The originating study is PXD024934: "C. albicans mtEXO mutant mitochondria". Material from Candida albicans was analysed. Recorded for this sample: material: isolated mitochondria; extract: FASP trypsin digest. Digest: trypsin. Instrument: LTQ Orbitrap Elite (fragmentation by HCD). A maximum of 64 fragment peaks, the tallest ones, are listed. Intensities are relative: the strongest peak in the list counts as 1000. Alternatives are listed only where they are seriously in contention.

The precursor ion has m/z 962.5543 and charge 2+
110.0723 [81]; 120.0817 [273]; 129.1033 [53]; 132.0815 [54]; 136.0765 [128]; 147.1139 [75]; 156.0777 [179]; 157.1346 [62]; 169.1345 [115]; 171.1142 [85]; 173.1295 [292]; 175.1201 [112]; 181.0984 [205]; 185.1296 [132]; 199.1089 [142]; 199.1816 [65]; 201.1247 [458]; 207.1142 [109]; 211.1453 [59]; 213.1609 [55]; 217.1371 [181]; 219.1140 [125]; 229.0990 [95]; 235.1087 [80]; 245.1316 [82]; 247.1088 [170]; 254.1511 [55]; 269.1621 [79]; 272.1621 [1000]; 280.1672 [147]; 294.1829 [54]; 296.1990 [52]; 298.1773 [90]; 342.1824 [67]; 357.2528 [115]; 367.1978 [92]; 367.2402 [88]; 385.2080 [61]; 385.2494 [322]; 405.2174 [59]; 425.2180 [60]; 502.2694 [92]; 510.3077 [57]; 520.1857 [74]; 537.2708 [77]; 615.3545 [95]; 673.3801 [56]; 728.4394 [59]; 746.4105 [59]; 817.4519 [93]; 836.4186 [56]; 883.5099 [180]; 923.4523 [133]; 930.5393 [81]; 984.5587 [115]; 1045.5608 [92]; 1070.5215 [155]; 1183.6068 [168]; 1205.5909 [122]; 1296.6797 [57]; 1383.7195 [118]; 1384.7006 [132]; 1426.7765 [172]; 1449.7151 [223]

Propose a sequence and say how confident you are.
#1 SIALIGGGTGITPLYQLLH (confidence 99%)

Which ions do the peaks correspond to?
imm(H)	110.0723
imm(Y)	136.0765
y1	156.0777
a2	173.1295
b2	201.1247
b3-H2O	254.1511
y2	269.1621
b3	272.1621
a4	357.2528
b4-H2O	367.2402
b4	385.2494
LYQ internal	405.2174
PLYQ internal	502.2694
y4	510.3077
PLYQL internal	615.3545
PLYQLL internal	728.4394
y7	883.5099
y8	984.5587
y14	1426.7765

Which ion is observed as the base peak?
The m/z 272.1621 peak is b3, meaning the first 3 residues (SIA), charge 1+.